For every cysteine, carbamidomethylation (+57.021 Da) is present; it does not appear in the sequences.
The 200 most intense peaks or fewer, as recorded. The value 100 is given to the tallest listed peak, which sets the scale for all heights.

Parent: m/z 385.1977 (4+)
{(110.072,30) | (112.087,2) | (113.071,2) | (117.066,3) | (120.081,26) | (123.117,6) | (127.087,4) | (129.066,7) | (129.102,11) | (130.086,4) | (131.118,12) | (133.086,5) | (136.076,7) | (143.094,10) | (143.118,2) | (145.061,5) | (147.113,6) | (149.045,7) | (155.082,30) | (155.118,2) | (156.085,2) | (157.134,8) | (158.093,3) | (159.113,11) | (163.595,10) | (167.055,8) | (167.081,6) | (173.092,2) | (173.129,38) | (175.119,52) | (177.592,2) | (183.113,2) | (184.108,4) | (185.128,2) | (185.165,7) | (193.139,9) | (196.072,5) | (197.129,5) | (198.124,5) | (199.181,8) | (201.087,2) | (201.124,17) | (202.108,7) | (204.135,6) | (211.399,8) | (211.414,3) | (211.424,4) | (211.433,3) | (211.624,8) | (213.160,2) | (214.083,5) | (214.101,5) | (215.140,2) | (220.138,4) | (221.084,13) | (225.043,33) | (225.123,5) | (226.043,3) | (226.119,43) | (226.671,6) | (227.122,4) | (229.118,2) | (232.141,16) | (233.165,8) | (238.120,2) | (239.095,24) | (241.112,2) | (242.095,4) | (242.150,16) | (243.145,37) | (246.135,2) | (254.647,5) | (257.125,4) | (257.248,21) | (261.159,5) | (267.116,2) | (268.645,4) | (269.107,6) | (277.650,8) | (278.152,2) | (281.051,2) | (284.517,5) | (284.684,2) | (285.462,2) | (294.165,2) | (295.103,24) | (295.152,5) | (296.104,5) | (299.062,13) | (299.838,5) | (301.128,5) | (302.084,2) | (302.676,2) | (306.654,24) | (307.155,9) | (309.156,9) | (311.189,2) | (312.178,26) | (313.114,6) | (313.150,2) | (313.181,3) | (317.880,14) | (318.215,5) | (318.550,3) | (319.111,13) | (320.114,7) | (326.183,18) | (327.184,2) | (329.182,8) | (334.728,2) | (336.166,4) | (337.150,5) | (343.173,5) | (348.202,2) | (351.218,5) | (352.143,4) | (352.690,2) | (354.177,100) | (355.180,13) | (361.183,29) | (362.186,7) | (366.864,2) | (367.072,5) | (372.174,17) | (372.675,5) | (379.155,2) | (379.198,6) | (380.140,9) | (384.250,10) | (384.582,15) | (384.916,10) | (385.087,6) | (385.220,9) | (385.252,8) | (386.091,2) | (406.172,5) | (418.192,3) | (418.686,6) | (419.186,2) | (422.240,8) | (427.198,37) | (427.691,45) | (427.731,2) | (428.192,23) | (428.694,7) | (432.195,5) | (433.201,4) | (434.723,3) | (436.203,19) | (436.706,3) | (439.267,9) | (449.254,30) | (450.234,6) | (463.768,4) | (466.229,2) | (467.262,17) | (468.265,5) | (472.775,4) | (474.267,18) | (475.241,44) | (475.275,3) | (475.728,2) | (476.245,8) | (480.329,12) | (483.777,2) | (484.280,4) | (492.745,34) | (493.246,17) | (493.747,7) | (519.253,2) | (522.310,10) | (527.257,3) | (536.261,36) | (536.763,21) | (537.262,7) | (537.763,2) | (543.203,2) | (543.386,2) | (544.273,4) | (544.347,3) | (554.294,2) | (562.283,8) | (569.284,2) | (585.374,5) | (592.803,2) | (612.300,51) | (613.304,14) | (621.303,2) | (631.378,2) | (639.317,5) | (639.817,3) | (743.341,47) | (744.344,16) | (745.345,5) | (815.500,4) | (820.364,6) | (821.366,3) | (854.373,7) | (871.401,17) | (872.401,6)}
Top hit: PGAQLSLQMHYHR (near certain)
Precursor error: -0.2 ppm; Bond coverage: 11 of 12; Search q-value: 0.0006; Protein: mannose-1-phosphate guanylyltransferase (manC2, Q0K7P0); Location: 394-406; Measured neutral mass: 1536.762 Da
Annotation: [(110.072, "imm(H)"), (112.087, "imm(R-NH3)"), (127.087, "a2+"), (129.066, "int(GA)"), (136.076, "imm(Y)"), (155.082, "b2+"), (156.085, "b2+ M+1"), (158.093, "y1-NH3+"), (173.129, "int(LS-CO)"), (175.119, "y1+"), (183.113, "int(LS-H2O)"), (198.124, "a3+"), (201.124, "int(LS)"), (226.119, "b3+"), (227.122, "b3+ M+1"), (241.112, "int(MH-CO)"), (242.150, "int(QL)"), (257.125, "int(GAQ)"), (269.107, "int(MH)"), (294.165, "y2-H2O+"), (295.152, "y2-NH3+"), (301.128, "int(HY)"), (306.654, "y4++"), (307.155, "y4++ M+1"), (312.178, "y2+"), (313.181, "y2+ M+1"), (326.183, "a4+"), (327.184, "a4+ M+1"), (329.182, "int(QLS)"), (336.166, "b4-H2O+"), (337.150, "b4-NH3+"), (354.177, "b4+"), (355.180, "b4+ M+1"), (372.174, "y5++"), (372.675, "y5++ M+1"), (427.691, "y6-NH3++"), (428.192, "y6-NH3++ M+1"), (428.694, "y6-NH3++ M+2"), (436.203, "y6++"), (436.706, "y6++ M+1"), (439.267, "a5+"), (449.254, "b5-H2O+"), (450.234, "b5-NH3+"), (467.262, "b5+"), (468.265, "b5+ M+1"), (475.241, "y3+"), (476.245, "y3+ M+1"), (492.745, "y7++"), (493.246, "y7++ M+1"), (493.747, "y7++ M+2"), (527.257, "y8-H2O++"), (536.261, "y8++"), (536.763, "y8++ M+1"), (537.262, "y8++ M+2"), (537.763, "y8++ M+3"), (554.294, "b6+"), (592.803, "y9++"), (612.300, "y4+"), (613.304, "y4+ M+1"), (743.341, "y5+"), (744.344, "y5+ M+1"), (745.345, "y5+ M+2"), (854.373, "y6-NH3+"), (871.401, "y6+"), (872.401, "y6+ M+1")]

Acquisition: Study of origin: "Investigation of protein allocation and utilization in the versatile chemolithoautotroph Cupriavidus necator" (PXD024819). Biological source: Cupriavidus necator H16. The study asks how the chemolithoautotroph Cupriavidus necator H16 allocates its proteome across growth conditions. Cells were grown in chemostats limited by fructose, formate, succinate or ammonium, with the dilution (growth) rate raised stepwise from 0.05 to 0.25 per hour. Steady-state proteomes were quantified label-free and used to constrain a resource balance analysis model. Sample conditions: strain: H16 (DSM 428); genome: GCA_000009285.2; material: whole cells; setting: chemostat steady state; medium: minimal medium, ammonium limitation (fructose carbon source); dilution rate: 0.25 per hour. Protein cleavage by trypsin. Instrument used: Q Exactive HF. Fragmentation used: HCD.